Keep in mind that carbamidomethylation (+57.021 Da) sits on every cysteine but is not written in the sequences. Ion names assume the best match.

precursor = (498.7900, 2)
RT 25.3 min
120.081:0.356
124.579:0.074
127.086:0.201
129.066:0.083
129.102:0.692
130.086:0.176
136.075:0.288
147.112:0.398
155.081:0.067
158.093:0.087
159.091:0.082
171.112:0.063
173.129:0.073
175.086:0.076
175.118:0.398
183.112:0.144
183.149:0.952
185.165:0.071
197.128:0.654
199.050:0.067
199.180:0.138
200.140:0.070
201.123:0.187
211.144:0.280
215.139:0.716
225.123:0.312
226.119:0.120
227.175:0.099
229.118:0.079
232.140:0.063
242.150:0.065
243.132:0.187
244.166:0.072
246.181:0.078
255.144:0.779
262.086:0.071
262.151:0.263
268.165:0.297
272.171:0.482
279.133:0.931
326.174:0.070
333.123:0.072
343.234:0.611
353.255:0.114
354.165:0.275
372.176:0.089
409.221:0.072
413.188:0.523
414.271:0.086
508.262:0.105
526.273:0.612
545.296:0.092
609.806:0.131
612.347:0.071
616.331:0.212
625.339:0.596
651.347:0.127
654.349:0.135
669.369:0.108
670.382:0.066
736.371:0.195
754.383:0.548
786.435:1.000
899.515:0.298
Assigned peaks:
147.112,y1
246.181,y2
343.234,y3
545.296,y5
616.331,y6
786.435,y8
899.515,y9
211.144,b2
268.165,b3
654.349,b7
129.102,y1-H2O
130.086,y1-NH3
183.149,a2
242.150,internal GLA
Proposed peptides:
1) PLGLASDPVK | confident
Mods: none
Elemental formula: C45H77N11O14
Calculated mass: 995.5651 Da
Mass error: +0.3 ppm
Intensity explained: 32%
Cleavages seen: 8 of 9
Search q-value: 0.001
Organism: Arabidopsis thaliana
Neutral mass: 995.565 Da

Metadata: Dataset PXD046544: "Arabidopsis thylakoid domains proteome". Organism(s): Arabidopsis thaliana. The sample: strain: Col-0; genotype: wild type; material: thylakoid grana fraction. Digestion of the proteins employed trypsin. Fragment spectra were generated by HCD and measured on Q Exactive.